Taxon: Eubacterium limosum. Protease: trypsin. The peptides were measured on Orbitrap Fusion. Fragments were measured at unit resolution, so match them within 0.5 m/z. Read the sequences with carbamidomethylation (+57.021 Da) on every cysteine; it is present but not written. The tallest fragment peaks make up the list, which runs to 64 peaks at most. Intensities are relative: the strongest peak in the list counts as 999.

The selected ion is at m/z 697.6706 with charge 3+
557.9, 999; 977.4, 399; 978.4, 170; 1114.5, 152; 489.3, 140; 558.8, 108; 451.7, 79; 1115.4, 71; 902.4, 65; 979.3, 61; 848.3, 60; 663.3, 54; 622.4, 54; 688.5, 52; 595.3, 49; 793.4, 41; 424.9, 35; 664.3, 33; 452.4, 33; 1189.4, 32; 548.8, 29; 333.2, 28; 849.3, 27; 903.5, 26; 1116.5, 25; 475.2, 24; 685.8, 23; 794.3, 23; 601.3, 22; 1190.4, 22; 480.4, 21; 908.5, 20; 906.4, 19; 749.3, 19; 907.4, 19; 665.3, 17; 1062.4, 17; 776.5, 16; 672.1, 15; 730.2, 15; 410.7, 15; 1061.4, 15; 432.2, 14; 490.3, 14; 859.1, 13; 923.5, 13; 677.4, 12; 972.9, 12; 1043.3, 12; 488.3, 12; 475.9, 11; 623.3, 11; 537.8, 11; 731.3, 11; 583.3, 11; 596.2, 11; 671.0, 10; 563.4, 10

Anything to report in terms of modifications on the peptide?
No, there is none to report.

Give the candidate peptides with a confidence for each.
YHVFSDVEPDPSTEIVEK
Confidence in the match: confident, 99%

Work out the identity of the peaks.
902.4 (y8), 451.7 (y8++), 1114.5 (y10), 557.9 (y10++), 622.4 (y11++), 848.3 (b7), 977.4 (b8), 489.3 (b8++), 1189.4 (b10), 595.3 (b10++), 548.8 (y10-H2O++), 793.4 (b14-H2O++), 849.3 (b7 M+1), 903.5 (y8 M+1), 978.4 (b8 M+1), 1115.4 (y10 M+1), 1190.4 (b10 M+1)

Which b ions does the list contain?
b7, b8 and b10.

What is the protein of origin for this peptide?
Butanol dehydrogenase (B2M23_02350, A0AAC9QRL0), residues 62 to 79 (shared; other genes: 2).

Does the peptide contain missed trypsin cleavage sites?
There are none.